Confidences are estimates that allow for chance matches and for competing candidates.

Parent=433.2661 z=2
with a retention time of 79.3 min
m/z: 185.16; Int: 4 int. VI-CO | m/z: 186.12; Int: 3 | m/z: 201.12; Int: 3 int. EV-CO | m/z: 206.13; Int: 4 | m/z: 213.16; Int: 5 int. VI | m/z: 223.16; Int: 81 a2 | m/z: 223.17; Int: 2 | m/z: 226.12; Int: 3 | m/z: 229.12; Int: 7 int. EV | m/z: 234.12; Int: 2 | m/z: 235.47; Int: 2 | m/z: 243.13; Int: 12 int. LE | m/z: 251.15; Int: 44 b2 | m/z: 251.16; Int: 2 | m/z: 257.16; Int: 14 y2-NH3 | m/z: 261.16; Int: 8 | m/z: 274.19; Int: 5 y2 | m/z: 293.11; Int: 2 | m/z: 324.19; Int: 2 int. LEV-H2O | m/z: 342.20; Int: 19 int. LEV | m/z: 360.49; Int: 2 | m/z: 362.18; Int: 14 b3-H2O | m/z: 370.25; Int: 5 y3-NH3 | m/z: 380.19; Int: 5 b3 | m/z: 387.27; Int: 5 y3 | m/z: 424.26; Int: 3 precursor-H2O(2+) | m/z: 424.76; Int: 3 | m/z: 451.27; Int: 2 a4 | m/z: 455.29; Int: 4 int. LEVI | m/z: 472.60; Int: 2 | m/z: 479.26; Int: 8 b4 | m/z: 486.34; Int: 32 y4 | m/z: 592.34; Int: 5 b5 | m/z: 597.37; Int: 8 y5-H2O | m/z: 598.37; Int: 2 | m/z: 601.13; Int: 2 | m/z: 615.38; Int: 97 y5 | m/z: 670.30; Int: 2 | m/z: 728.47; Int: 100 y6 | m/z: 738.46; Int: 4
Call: HLEVIVR [99%]
Mods: none; Chemical formula: C39H68N12O10; Theoretical neutral mass: 864.5181 Da; Share of listed intensity explained: 92%; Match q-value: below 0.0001; Taxon: Chlorobaculum tepidum; Precursor neutral mass: 864.518 Da; Residues the ladder does not order: V6-R7

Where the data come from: Source species: Chlorobaculum tepidum TLS. Conditions of this sample: material: whole cell lysate; time: 20 hours post incubation. The protein sample was treated with trypsin for digestion. The peptide ions were fragmented by HCD.